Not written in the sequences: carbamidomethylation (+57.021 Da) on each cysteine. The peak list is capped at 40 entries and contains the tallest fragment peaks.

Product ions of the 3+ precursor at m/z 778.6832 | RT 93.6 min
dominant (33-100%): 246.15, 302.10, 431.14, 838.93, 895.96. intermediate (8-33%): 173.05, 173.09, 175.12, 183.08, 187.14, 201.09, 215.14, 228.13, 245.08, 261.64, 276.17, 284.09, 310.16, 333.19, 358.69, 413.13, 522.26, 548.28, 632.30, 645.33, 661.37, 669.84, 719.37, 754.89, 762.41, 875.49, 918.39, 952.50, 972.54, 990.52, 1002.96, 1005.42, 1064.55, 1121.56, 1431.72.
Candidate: EAEPYDHSVDNSDLTLSQWK
How sure: 90%
Alternative assignments: n/a
Mass error: -7.3 ppm
Intensity explained: 19%
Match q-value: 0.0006
Protein's organism: Sparus aurata
Precursor neutral mass: 2333.028 Da
Peak identities:
173.09  a2
183.08  b2-H2O
201.09  b2
333.19  y2
548.28  y4
661.37  y5
762.41  y6
875.49  y7
990.52  y8
1002.96  y17²⁺

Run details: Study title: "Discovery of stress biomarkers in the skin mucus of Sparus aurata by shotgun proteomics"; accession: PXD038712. Species sampled: Sparus aurata. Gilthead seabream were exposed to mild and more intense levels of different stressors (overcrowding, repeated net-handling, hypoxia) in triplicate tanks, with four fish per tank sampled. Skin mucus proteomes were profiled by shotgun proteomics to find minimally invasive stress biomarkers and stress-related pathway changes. Sample conditions: material: skin mucus; treatment: hypoxia. The protein sample was treated with trypsin for digestion. Instrument | Q Exactive.